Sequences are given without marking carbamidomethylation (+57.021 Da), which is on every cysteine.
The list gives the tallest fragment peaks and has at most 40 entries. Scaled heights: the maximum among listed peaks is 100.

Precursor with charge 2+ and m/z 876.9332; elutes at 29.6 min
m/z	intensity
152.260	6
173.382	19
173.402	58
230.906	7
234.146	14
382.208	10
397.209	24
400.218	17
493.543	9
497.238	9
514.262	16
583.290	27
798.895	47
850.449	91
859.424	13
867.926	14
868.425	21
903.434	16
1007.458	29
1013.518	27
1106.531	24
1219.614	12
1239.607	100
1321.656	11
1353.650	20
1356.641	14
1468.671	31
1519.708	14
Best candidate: GVKDNPEYPGLWYSK (99%)
PTMs: none
Precursor mass error: -0.0 ppm
Intensity explained: 73%
Bonds covered: 9 of 14
Source protein: SPBc2 prophage-derived glycosyltransferase SunS (sunS1, A0A0D8FWE2)
Neutral mass: 1751.852 Da
Residues whose order the peaks leave open: G1-V2, P6-E7, P9-L11, S14-K15
Annotated peaks: 234.146 (y2), 382.208 (b4-H2O), 397.209 (y3), 400.218 (b4), 497.238 (b5-NH3), 514.262 (b5), 583.290 (y4), 798.895 (y13 2+), 850.449 (y7), 867.926 (parent-H2O 2+), 868.425 (parent-NH3 2+), 903.434 (b8), 1013.518 (y8), 1239.607 (y10), 1353.650 (y11), 1356.641 (b12), 1468.671 (y12), 1519.708 (b13)

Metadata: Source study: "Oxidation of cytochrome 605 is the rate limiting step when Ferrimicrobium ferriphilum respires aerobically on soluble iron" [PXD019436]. The sample was sourced from Ferrimicrobium acidiphilum DSM 19497. Conditions of this sample: run type: fraction series; strain: DSM 19497; material: cells; fraction: basic reverse phase fraction 09. Proteolysis was carried out with trypsin. The mass spectrometer used was Orbitrap Fusion, with HCD as the fragmentation method.